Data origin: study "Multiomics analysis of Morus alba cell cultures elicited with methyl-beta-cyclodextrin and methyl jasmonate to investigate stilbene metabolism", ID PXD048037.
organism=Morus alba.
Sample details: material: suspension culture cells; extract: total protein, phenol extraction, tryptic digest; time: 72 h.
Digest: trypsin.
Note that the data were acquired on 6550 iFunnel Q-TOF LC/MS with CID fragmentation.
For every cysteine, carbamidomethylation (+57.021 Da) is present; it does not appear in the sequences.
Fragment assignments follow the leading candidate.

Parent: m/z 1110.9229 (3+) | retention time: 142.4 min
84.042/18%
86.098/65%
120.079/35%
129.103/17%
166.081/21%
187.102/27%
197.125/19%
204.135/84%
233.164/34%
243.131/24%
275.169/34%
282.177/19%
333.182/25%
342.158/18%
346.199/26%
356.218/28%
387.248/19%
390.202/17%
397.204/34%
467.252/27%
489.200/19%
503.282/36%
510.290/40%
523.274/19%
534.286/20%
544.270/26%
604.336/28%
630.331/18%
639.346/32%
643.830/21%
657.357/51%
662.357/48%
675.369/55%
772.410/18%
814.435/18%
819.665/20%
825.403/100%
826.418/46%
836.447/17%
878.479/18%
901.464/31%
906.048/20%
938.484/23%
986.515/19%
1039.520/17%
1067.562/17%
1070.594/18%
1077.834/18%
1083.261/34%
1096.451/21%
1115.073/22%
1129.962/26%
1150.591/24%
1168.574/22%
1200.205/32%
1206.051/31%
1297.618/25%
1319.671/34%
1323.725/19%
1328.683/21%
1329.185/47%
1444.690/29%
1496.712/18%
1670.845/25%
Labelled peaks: y2 (204.135), y3 (275.169), y4 (346.199), y6 (534.286), y8 (825.403), y9 (938.484), y10 (1039.520), y11 (1168.574), y12 (1297.618), y13 (1444.690), y15 (1670.845), y25++ (1328.683), b2 (243.131), b3 (356.218), b4 (503.282), b5 (604.336), b6 (675.369), b7 (772.410), y21-H2O++ (1150.591), y25-H2O++ (1319.671), b6-H2O (657.357), internal LFE (390.202), immonium L/I (86.098), immonium F (120.079), y25++ isotope (1329.185)
Best match: ELLFTAPGALQYLSGVILFEETLYQSTAAGK
Confidence in the match: 0.99
Competing matches: -
Molecular formula: C155H240N34O47 | Monoisotopic mass: 3329.7435 Da | Precursor error: +1.0 ppm | Intensity explained: 48% | Observed mass: 3329.747 Da